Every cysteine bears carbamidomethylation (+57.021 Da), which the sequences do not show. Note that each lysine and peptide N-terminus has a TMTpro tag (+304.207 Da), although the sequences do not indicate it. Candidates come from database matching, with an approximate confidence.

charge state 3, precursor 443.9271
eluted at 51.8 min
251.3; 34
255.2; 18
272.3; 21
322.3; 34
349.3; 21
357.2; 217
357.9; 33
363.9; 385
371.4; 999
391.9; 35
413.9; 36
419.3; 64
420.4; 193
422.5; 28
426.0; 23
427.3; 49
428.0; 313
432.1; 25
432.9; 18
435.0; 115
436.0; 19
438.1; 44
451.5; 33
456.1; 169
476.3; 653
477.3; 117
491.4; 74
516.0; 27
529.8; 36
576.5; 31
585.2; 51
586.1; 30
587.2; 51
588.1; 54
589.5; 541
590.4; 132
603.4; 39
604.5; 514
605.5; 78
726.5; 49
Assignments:
m/z 272.3: y2 +PR
m/z 419.3: y3 +F
m/z 476.3: y4 +G
m/z 589.5: y5 +L
m/z 726.5: y6 +H
m/z 363.9: y6 2+
m/z 456.1: y8 2+ +AL
m/z 491.4: b2 +DA
m/z 604.5: b3 +L
m/z 371.4: b4 2+ +H
m/z 428.0: b5 2+ +L
m/z 576.5: a3
m/z 420.4: b1 or y7 2+
m/z 477.3: y4 iso1
m/z 590.4: y5 iso1
m/z 605.5: b3 iso1
Likeliest peptide: DALHLGFPR 0.99
Chemical formula: C55[13C]7H97N15[15N]2O15; Monoisotopic mass: 1328.7526 Da; Precursor error: +5.2 ppm; Matched intensity: 80%; Backbone bonds with an ion: 7 of 8; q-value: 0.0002; From protein: mRNA decay activator protein ZFP36L2 (ZFP36L2, P47974); Organism: Homo sapiens; Precursor neutral mass: 1328.759 Da; Residues whose order the peaks leave open: P8-R9

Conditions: Sample organism: Homo sapiens. Sample details: strain: Ramos; material: cells. Peptides were generated by digestion with trypsin. Spectra were acquired by CID fragmentation. Expect fragment mass errors of up to 0.5 m/z.